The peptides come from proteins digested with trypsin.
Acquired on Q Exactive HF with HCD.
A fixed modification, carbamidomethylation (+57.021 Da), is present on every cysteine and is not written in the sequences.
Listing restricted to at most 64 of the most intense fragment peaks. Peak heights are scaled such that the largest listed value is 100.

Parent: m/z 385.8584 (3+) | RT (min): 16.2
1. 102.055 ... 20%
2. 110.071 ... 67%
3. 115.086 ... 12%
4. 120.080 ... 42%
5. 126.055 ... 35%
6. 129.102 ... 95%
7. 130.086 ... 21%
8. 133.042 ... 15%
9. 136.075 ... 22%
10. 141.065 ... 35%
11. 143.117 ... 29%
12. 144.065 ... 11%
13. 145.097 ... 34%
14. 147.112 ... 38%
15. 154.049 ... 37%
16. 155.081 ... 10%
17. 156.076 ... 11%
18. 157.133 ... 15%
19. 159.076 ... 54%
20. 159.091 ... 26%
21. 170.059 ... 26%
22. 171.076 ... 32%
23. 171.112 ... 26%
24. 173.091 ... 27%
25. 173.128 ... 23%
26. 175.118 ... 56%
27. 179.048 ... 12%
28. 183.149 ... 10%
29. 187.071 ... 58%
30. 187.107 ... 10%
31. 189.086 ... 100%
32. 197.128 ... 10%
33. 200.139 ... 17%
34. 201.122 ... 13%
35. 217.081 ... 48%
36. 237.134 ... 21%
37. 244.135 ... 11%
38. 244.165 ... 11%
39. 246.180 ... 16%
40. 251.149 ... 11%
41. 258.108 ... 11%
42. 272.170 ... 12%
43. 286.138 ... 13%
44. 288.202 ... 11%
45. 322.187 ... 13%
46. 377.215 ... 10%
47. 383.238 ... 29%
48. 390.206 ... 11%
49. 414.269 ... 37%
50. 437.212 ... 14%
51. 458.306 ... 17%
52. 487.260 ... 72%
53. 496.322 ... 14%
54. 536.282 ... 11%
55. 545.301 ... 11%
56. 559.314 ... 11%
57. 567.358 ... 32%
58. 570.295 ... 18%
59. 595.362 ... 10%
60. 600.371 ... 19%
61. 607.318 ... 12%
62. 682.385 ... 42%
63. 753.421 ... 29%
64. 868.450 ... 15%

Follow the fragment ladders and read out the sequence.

The precursor m/z of 385.8584 at charge 3+ translates to a neutral mass of 1154.553 Da.

y ladder, starting at 19.018 for water plus a proton, read from the C-terminus:
y1 147.112: +128.094 = K
y2 246.180: +99.068 = V
y3 383.238: +137.058 = H
y4 496.322: +113.084 = L/I
y5 567.358: +71.036 = A
y6 682.385: +115.027 = D
y7 753.421: +71.036 = A
y8 868.450: +115.029 = D
Last y ion to MH+: 287.11 = possibly T + W (order not shown)

These steps get as far as [gap 287.11]DADALHVK, leaving the gaps open. Mass does not tell L from I, so L stands for either.

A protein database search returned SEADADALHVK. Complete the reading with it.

SEA accounts for the 287.11 gap (calc. 287.112).
The peptide's calculated mass is 1154.557 Da.

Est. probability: 99%
Marked peaks: 102.055 is immonium E | 110.071 is immonium H | 129.102 is y1-H2O | 130.086 is y1-NH3 | 147.112 is y1 | 189.086 is a2 | 217.081 is b2 | 246.180 is y2 | 258.108 is internal-ADA | 322.187 is internal-ALH | 377.215 is y7++ | 383.238 is y3 | 437.212 is internal-DALH | 496.322 is y4 | 567.358 is y5 | 682.385 is y6 | 753.421 is y7 | 868.450 is y8